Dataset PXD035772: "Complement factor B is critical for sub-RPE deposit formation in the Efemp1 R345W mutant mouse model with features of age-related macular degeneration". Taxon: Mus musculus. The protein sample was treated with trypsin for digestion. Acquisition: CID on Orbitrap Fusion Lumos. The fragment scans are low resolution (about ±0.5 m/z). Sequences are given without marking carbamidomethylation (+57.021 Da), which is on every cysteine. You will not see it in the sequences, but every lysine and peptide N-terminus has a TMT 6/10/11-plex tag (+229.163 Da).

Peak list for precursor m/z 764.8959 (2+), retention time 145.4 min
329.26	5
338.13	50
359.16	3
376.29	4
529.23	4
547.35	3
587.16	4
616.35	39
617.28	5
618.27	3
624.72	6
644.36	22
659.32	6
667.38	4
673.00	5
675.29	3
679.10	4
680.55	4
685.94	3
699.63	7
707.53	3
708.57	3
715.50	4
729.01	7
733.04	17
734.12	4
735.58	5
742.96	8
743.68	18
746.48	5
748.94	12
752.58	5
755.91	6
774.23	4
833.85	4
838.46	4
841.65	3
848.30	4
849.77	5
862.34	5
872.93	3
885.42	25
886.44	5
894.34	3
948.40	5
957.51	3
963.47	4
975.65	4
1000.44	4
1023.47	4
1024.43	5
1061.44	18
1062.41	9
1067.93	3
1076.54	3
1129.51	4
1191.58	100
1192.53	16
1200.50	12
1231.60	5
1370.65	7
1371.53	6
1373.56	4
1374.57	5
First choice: VAEDAFTLDYR
ID confidence: 0.99
Elemental formula: C66[13C]4H106N15[15N]O22; Theoretical neutral mass: 1527.7772 Da; Intensity explained: 55%; Backbone bonds with an ion: 9 of 10; Taxon: Mus musculus; Neutral mass: 1527.777 Da
Identified fragments:
329.26	5 [b(1)]
338.13	50 [y(2)]
359.16	3 [?]
376.29	4 [?]
529.23	4 [b(3)]
547.35	3 [?]
587.16	4 [?]
616.35	39 [a(4)]
617.28	5 [?]
618.27	3 [?]
624.72	6 [?]
644.36	22 [b(4)]
659.32	6 [?]
667.38	4 [y(5)]
673.00	5 [?]
675.29	3 [?]
679.10	4 [?]
680.55	4 [?]
685.94	3 [?]
699.63	7 [?]
707.53	3 [?]
708.57	3 [?]
715.50	4 [b(5)]
729.01	7 [?]
733.04	17 [?]
734.12	4 [?]
735.58	5 [?]
742.96	8 [?]
743.68	18 [?]
746.48	5 [?]
748.94	12 [?]
752.58	5 [?]
755.91	6 [precursor-H2O^2]
774.23	4 [?]
833.85	4 [?]
838.46	4 [?]
841.65	3 [?]
848.30	4 [?]
849.77	5 [?]
862.34	5 [b(6)]
872.93	3 [?]
885.42	25 [y(7)]
886.44	5 [y(7) M+1]
894.34	3 [?]
948.40	5 [?]
957.51	3 [?]
963.47	4 [b(7)]
975.65	4 [?]
1000.44	4 [y(8)]
1023.47	4 [?]
1024.43	5 [?]
1061.44	18 [?]
1062.41	9 [?]
1067.93	3 [?]
1076.54	3 [b(8)]
1129.51	4 [y(9)]
1191.58	100 [b(9)]
1192.53	16 [b(9) M+1]
1200.50	12 [y(10)]
1231.60	5 [?]
1370.65	7 [?]
1371.53	6 [?]
1373.56	4 [?]
1374.57	5 [?]